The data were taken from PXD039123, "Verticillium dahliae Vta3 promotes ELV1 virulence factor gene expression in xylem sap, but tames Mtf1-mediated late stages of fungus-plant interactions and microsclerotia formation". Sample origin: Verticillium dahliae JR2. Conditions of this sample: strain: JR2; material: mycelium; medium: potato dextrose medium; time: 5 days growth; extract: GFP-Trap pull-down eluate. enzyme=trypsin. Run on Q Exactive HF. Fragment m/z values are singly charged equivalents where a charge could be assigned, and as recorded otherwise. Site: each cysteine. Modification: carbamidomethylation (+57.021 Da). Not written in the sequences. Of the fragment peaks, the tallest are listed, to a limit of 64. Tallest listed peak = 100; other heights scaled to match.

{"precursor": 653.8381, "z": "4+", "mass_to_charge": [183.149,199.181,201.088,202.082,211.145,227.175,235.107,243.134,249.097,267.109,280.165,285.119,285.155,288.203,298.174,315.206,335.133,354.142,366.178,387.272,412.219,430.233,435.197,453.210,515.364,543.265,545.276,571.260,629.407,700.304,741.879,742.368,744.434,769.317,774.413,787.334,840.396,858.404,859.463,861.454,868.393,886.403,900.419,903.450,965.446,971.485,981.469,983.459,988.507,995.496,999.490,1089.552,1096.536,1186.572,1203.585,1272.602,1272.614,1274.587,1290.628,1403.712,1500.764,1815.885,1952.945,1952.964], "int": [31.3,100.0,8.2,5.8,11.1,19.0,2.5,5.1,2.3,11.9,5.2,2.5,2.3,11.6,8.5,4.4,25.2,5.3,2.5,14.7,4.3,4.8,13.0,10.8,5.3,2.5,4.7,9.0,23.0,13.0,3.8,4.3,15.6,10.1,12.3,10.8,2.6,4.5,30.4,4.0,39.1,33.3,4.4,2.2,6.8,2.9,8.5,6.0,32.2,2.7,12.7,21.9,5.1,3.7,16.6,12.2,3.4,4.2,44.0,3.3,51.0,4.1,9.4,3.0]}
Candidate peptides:
- IIGNYVHESVPISNTEDDNKVIR: 99%
Elemental formula: C113H182N32O39
Theoretical neutral mass: 2611.3242 Da
Intensity explained: 70%
Bond coverage: 15 of 22
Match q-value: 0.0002
Taxon: Verticillium dahliae
Explained peaks: 183.15 is int PI-CO; 199.18 is a2; 202.08 is int SN; 211.15 is int PI; 227.18 is b2; 249.10 is int HE-H2O; 267.11 is int HE; 280.17 is int PIS-H2O; 285.16 is int IGN; 288.20 is y2; 298.17 is int PIS; 315.21 is y5++; 335.13 is int GNY; 354.14 is int HES; 366.18 is int VHE; 387.27 is y3; 412.22 is int PISN; 430.23 is y7++; 453.21 is int VHES; 515.36 is y4; 545.28 is y9++; 629.41 is y5; 741.88 is y13-H2O++; 742.37 is y13-NH3++; 744.43 is y6; 859.46 is y7; 971.49 is y8-NH3; 983.46 is b18-H2O++; 988.51 is y8; 995.50 is b9-H2O; 1089.55 is y9; 1186.57 is y10-NH3; 1203.59 is y10; 1272.61 is y11-H2O; 1290.63 is y11; 1403.71 is y12; 1500.76 is y13; 1815.89 is y16; 1952.96 is y17